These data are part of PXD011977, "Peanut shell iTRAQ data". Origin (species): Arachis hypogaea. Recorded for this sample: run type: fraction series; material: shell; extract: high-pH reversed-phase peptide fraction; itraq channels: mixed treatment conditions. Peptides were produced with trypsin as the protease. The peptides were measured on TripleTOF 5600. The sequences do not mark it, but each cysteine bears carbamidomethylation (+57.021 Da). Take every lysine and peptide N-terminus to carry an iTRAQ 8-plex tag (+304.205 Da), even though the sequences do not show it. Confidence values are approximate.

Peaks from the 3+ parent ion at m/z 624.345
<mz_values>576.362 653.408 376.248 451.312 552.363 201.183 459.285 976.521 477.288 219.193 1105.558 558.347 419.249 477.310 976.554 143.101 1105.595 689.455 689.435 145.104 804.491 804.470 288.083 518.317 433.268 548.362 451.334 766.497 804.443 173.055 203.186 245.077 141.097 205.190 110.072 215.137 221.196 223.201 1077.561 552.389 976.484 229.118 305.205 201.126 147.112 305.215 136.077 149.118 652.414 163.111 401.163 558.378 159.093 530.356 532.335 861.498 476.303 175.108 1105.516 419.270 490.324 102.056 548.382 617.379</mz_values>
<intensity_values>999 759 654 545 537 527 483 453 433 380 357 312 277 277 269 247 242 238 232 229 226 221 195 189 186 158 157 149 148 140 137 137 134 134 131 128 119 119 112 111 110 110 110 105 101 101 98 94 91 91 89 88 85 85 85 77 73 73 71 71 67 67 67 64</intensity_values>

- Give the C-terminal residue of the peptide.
  Lysine [K].

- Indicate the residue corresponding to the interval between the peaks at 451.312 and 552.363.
  Gap of 101.051 observed, consistent with residue mass 101.048 for threonine (T).

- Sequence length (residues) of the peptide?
  It has 12 residues.

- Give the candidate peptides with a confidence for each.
  * ATVIDGDELTTK 99%

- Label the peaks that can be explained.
  y1 +K (451.312) | y2 +T (552.363) | y3 +T (653.408) | y4 +L (766.497) | b1 +A (376.248) | b2 +T (477.288) | b3 +V (576.362) | b4 +I (689.455) | b5 +D (804.470) | b6 +G (861.498) | b7 +D (976.521) | b8 +E (1105.558) | b2-H2O (459.285) | b3-H2O (558.347) | a3 (548.362) | a8 (1077.561) | internal DG (173.055) | internal LT (215.137) | internal ID (229.118) | internal DE (245.077) | internal DGD (288.083) | internal IDGD (401.163)

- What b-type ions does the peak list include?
  b1, b2, b3, b4, b5, b6, b7 and b8.

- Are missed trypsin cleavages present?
  No missed sites.

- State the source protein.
  Bet v I/Major latex protein domain-containing protein (Ahy_B04g070188, A0A444ZFF7), residues 22 to 33.